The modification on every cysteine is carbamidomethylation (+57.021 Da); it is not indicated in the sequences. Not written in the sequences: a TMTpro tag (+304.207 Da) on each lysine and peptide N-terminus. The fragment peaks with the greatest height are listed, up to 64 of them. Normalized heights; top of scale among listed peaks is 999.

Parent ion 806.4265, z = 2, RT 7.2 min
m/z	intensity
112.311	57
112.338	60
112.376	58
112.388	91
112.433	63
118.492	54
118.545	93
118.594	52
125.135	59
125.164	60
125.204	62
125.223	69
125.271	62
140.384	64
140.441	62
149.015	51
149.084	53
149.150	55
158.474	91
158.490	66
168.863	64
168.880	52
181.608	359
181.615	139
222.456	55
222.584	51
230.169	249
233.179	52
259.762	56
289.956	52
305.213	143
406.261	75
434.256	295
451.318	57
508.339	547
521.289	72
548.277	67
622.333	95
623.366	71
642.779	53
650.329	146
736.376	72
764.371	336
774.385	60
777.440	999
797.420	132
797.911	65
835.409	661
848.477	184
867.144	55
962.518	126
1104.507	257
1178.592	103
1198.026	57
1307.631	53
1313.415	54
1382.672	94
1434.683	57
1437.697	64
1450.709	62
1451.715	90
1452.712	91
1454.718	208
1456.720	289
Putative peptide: ESENAPGDGK (99%)
Elemental formula: C55[13C]14H112N14[15N]4O25; Calculated mass: 1610.8397 Da; Precursor error: -0.8 ppm; Bonds covered: 8 of 9; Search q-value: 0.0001; Protein match: E3 ubiquitin-protein ligase RBBP6 (RBBP6, Q7Z6E9); Order not fixed by the main ion series: P6-G7
Assignments:
112.311	57	n/a
112.338	60	n/a
112.376	58	n/a
112.388	91	n/a
112.433	63	n/a
118.492	54	n/a
118.545	93	n/a
118.594	52	n/a
125.135	59	n/a
125.164	60	n/a
125.204	62	n/a
125.223	69	n/a
125.271	62	n/a
140.384	64	n/a
140.441	62	n/a
149.015	51	n/a
149.084	53	n/a
149.150	55	n/a
158.474	91	n/a
158.490	66	n/a
168.863	64	n/a
168.880	52	n/a
181.608	359	n/a
181.615	139	n/a
222.456	55	n/a
222.584	51	n/a
230.169	249	n/a
233.179	52	n/a
259.762	56	n/a
289.956	52	n/a
305.213	143	tag ion
406.261	75	a1
434.256	295	b1
451.318	57	y1
508.339	547	y2
521.289	72	b2
548.277	67	n/a
622.333	95	a3
623.366	71	y3
642.779	53	n/a
650.329	146	b3
736.376	72	a4
764.371	336	b4
774.385	60	n/a
777.440	999	y5
797.420	132	prec-H2O++
797.911	65	prec-NH3++
835.409	661	b5
848.477	184	y6
867.144	55	n/a
962.518	126	y7
1104.507	257	b8
1178.592	103	y9
1198.026	57	n/a
1307.631	53	n/a
1313.415	54	n/a
1382.672	94	n/a
1434.683	57	n/a
1437.697	64	n/a
1450.709	62	n/a
1451.715	90	n/a
1452.712	91	n/a
1454.718	208	n/a
1456.720	289	n/a

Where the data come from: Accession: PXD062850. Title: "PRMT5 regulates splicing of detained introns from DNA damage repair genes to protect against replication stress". The sample material stems from Homo sapiens. Sample conditions: material: Merkel cell carcinoma cells. Protein cleavage by trypsin. Acquisition details: instrument Orbitrap Eclipse, fragmentation HCD.